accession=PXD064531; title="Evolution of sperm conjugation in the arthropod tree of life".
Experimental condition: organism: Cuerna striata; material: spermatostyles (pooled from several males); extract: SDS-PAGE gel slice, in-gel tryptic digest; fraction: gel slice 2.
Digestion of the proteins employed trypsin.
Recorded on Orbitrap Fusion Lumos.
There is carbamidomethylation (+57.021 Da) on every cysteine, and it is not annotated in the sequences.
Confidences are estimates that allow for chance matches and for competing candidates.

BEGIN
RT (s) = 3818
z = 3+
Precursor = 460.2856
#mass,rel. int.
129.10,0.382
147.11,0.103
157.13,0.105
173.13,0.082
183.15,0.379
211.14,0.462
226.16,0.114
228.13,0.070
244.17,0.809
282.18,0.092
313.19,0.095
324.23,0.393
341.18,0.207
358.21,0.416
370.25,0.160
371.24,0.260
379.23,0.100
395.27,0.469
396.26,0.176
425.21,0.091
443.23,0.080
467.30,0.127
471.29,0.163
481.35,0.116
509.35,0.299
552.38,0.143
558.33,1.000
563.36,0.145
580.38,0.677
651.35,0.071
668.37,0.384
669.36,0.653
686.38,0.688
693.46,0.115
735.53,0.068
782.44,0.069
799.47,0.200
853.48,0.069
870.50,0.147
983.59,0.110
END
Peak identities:
147.11	y1 +K
244.17	y2 +P
358.21	y3 +N
471.29	y4 +I
558.33	y5 +S
686.38	y6 +Q
799.47	y7 +L
870.50	y8 +A
983.59	y9 +I
396.26	b4
509.35	b5 +I
580.38	b6 +A
693.46	b7 +L
129.10	y1-H2O
226.16	y2-H2O
341.18	y3-NH3
668.37	y6-H2O
669.36	y6-NH3
782.44	y7-NH3
853.48	y8-NH3
379.23	b4-NH3
563.36	b6-NH3
282.18	b6-NH3++
481.35	a5
552.38	a6
183.15	internal-PI-CO
211.14	internal-PI
228.13	internal-IN
313.19	internal-ALQ
324.23	internal-PII
395.27	internal-PIIA
443.23	internal-QSIN
Sequence: GKPIIALQSINPK
Match probability: 99%
Calculated monoisotopic mass: 1377.8344 Da
Precursor mass error: +0.4 ppm
Matched intensity: 91%
Backbone bonds with an ion: 9 of 12
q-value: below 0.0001
Measured neutral mass: 1377.835 Da